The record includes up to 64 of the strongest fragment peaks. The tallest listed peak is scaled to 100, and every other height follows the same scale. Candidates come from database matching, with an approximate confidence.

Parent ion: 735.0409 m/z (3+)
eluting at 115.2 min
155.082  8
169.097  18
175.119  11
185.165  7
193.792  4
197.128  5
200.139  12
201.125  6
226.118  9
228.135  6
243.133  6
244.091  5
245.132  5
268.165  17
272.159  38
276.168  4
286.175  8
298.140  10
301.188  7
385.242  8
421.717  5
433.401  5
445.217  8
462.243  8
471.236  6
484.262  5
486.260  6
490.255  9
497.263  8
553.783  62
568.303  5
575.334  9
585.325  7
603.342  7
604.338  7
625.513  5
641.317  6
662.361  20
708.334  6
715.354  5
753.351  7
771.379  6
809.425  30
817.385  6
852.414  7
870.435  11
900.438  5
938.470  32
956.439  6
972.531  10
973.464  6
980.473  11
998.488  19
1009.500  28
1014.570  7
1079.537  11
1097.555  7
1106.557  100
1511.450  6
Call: AGGTGLEQGVAGVPAEFSIWTR
Reliability: firm
Elemental formula: C98H151N27O31
Calculated monoisotopic mass: 2202.1069 Da
Precursor mass error: -2.7 ppm
Backbone bonds with an ion: 11 of 21
Precursor neutral mass: 2202.101 Da
Assignments:
1106.557 y9
553.783 y9²⁺
272.159 internal TGL
938.470 y7
809.425 y6
1009.500 y8
662.361 y5
998.488 b12
169.097 internal PA
268.165 internal VPA
980.473 b12-H2O
870.435 b10
1079.537 b13-H2O
175.119 y1
298.140 internal PAE
575.334 y4
462.243 y3
445.217 y3-NH3
1097.555 b13
753.351 b9-H2O
852.414 b10-H2O
228.135 internal GVA
243.133 internal LE
197.128 internal VP
276.168 y2

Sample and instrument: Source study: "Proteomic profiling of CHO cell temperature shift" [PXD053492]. The sample was obtained from Cricetulus griseus. Recorded for this sample: strain: CHO-K1 (monoclonal antibody producing); material: cells; medium: SFM-II; treatment: temperature shift to 31 °C. Cleavage enzyme: trypsin. Measured on Orbitrap Eclipse (HCD).